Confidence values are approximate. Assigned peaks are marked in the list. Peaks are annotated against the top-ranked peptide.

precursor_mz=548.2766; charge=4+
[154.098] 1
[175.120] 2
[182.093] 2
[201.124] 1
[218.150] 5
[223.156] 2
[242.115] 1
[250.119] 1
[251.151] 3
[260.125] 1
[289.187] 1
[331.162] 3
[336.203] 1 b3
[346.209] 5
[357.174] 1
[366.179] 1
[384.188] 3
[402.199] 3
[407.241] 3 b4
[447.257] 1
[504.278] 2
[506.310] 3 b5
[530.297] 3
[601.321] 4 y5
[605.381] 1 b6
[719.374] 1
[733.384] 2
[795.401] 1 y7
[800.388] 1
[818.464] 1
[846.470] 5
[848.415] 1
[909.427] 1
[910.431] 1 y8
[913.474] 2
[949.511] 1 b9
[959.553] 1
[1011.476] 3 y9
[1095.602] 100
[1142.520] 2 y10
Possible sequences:
1. VVHAVVSQEVMTDGHPEIDK	0.90
Monoisotopic mass: 2189.0787 Da
Error: -0.6 ppm
Share of listed intensity explained: 12%
Bond coverage: 10 of 19
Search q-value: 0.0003
Protein match: Flavin reductase like domain protein (SRIMR7_36405, A0ABY3ZCY3)
Position in protein: 150-169
Residues whose order the peaks leave open: V1-H3, S7-E9, G14-H15, P16-K20

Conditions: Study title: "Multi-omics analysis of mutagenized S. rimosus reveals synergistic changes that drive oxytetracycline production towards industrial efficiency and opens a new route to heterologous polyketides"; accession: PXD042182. Sample: Streptomyces rimosus subsp. rimosus. Recorded for this sample: material: cells. Digested with trypsin. Instrument | Q Exactive HF. Multiply charged fragments may be listed at their singly charged m/z, since the data were charge-deconvoluted.